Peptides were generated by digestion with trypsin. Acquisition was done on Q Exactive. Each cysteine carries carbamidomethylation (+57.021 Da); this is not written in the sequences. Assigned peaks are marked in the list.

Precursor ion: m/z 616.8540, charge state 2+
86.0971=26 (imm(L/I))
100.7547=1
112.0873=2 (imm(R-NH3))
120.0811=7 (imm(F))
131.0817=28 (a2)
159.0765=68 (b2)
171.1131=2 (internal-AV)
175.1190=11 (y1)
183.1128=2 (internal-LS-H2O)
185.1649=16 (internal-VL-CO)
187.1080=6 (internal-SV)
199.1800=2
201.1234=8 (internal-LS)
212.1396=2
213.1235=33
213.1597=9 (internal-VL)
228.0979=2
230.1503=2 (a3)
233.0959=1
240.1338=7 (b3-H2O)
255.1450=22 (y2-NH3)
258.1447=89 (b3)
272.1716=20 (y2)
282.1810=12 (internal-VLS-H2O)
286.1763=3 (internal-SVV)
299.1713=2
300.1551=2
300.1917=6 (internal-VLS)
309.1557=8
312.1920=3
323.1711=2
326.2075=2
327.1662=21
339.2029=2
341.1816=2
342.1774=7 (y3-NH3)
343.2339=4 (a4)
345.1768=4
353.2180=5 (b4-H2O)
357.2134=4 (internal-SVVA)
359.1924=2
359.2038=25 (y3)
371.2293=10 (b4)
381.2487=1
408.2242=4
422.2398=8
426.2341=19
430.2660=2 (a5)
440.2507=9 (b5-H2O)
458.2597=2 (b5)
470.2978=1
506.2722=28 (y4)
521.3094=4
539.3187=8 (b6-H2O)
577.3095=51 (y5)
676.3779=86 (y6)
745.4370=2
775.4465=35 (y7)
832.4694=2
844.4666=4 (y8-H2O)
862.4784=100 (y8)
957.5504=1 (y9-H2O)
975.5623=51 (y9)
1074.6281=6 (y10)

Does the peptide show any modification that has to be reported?
No.

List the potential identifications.
SAVLSVVAFSPR
Est. probability: 99%

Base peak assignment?
You are looking at y8 at m/z 862.4784, which corresponds to the last 8 residues (SVVAFSPR), charge 1+.